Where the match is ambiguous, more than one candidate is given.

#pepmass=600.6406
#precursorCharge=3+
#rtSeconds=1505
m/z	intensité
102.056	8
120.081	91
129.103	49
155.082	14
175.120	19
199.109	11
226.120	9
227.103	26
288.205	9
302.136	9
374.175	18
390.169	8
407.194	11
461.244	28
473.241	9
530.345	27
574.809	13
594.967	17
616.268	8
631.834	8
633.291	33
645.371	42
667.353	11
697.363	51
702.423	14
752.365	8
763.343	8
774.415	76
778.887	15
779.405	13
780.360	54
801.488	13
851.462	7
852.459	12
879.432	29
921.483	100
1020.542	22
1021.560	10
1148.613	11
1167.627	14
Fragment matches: 102.056 (E immonium); 120.081 (F immonium); 175.120 (y1); 226.120 (b2-H2O); 227.103 (b2-NH3); 288.205 (y2); 374.175 (int(PEF)); 390.169 (b3-NH3); 407.194 (b3); 461.244 (y7++); 473.241 (int(PEFV)); 530.345 (y4); 594.967 (precursor-NH3+++); 616.268 (b5-NH3); 633.291 (b5); 645.371 (y5); 697.363 (y11++); 752.365 (a6); 774.415 (y6); 780.360 (b6); 879.432 (b7); 921.483 (y7); 1167.627 (y9)
Best hit: KDYPEFVFEDNKIR [99%]
Modifications: none | Molecular formula: C83H122N20O25 | Calculated monoisotopic mass: 1798.8890 Da | Error: +6.1 ppm | Matched intensity: 74% | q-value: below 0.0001 | Order not fixed by the main ion series: K1-Y3, P4-E5, N11-K12

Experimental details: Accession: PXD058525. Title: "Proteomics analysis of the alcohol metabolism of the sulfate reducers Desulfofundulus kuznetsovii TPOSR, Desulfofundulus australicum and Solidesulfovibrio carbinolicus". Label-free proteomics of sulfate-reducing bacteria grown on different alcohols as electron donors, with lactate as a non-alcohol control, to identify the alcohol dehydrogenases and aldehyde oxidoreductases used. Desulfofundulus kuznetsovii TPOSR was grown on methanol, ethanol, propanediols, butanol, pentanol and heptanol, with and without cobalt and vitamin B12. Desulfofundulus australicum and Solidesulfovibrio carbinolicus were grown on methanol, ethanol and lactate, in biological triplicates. Conditions of this sample: material: cells; genotype: wild type; treatment: electron donor: ethanol; dose: 20 mM; medium: sulfate basal medium with cobalt and vitamin B12; time: mid-exponential phase. Cleavage enzyme: trypsin. The peptide ions were fragmented by HCD; the mass spectrometer was Orbitrap Exploris 480.